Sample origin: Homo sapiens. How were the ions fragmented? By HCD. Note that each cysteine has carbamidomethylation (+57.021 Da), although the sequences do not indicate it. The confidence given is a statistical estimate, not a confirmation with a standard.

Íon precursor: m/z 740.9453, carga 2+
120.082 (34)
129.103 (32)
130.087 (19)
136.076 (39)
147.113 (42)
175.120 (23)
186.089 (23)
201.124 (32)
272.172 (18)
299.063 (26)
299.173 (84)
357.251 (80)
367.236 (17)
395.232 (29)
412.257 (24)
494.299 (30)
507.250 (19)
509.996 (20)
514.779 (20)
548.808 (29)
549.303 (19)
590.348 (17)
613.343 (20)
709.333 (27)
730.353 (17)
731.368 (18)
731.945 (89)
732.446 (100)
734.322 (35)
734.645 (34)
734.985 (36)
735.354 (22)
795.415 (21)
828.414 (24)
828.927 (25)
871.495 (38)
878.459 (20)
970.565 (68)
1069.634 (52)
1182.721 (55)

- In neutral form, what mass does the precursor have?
  Evaluating 2 × (m/z − 1.00728) gives 1479.876 Da.

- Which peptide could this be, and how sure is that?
  QGIIVVNTEGIPIK
Est. probability: 99%

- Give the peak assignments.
  y1-H2O	129.10
y1-NH3	130.09
y1	147.11
b2	186.09
b3	299.17
y3	357.25
b4-NH3	395.23
b4	412.26
b5-NH3	494.30
precursor-H2O^2	731.95
precursor-H2O^2 isotope	732.45
y8	871.50
y9	970.57
y10	1069.63
y11	1182.72